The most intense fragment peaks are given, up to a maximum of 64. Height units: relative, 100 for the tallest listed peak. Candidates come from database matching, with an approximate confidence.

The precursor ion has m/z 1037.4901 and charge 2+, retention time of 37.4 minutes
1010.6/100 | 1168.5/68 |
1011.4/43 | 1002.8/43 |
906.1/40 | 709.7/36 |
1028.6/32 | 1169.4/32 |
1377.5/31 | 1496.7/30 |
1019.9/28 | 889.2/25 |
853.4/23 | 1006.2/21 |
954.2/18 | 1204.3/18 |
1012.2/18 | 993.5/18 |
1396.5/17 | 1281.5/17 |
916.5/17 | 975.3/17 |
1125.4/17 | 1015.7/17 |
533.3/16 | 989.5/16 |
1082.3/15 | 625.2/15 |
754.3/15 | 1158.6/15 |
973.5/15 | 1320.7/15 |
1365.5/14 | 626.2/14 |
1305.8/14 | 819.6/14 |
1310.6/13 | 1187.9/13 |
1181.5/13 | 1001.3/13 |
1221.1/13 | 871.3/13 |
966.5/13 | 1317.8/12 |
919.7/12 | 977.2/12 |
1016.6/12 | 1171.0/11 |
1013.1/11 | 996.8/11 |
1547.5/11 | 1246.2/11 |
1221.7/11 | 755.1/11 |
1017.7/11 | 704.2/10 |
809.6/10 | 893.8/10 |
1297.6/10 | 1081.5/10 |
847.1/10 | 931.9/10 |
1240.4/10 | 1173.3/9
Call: FGMELTNISDIVEN[Deamidated]SEFK, 85%
Mods: deamidation on N14
Calculated mass: 2072.9612 Da
Intensity explained: 24%
From protein: Aspartate--tRNA ligase (aspS, A0AAC9QTV8)
Observed mass: 2072.966 Da
Stretches of unproven order: F1-L5, T6-N7, N14-K18
Fragment matches: 625.2 (y5) | 754.3 (y6) | 853.4 (y7) | 966.5 (y8) | 993.5 (b9) | 1028.6 (parent-H2O++) | 1081.5 (y9) | 1168.5 (y10) | 1169.4 (y10 13C) | 1281.5 (y11) | 1320.7 (b12) | 1496.7 (y13)

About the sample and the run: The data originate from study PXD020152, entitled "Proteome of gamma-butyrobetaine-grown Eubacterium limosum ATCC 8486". The sample was sourced from Eubacterium limosum. Sample details: strain: ATCC 8486; genome: CP019962.1; material: cells; treatment: gamma-butyrobetaine as growth substrate; dose: 50 mM; medium: defined anaerobic low salt medium. The protease here was trypsin. The experiment used Orbitrap Fusion as its mass spectrometer. Expect fragment mass errors of up to 0.5 m/z.